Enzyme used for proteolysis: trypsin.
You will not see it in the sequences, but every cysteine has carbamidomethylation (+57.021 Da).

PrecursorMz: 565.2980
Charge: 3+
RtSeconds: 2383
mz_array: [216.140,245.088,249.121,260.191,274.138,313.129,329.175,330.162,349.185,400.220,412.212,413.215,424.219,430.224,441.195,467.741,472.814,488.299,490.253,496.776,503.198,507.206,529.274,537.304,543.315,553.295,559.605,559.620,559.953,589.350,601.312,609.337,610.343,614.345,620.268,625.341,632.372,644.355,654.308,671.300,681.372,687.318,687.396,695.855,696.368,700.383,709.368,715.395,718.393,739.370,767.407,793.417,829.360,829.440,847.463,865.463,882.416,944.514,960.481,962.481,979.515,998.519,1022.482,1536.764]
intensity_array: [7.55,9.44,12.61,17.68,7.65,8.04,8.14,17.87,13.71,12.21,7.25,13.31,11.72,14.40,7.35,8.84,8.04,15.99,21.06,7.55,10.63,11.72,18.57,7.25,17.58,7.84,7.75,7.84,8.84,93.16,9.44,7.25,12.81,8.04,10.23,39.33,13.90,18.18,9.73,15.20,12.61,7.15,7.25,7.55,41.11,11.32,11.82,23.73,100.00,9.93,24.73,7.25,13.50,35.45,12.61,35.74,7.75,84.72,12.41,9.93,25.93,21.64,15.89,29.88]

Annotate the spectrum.
- y2, 260.191
- y4, 488.299
- y5, 589.350
- y6, 718.393
- y7, 865.463
- y8, 979.515
- y8²⁺, 490.253
- b3, 329.175
- b5, 543.315
- b6, 644.355
- b7, 715.395
- b8, 829.440
- y6-H2O, 700.383
- y7-H2O, 847.463
- y8-NH3, 962.481
- y13-NH3²⁺, 739.370
- a7, 687.396
- precursor-NH3³⁺, 559.620
- internal TTA, 274.138
- internal TEV, 330.162
- internal FETE, 507.206
- precursor-NH3³⁺ isotope, 559.953

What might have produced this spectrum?
1) AKEITTANFETEVLK (very high, 98%)

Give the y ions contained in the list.
y2, y4, y5, y6, y7 and y8.

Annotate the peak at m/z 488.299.
The peak at m/z 488.299 is the ion y4, which here means the last 4 residues (EVLK), charge 1+.

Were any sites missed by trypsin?
1 in total, after K2.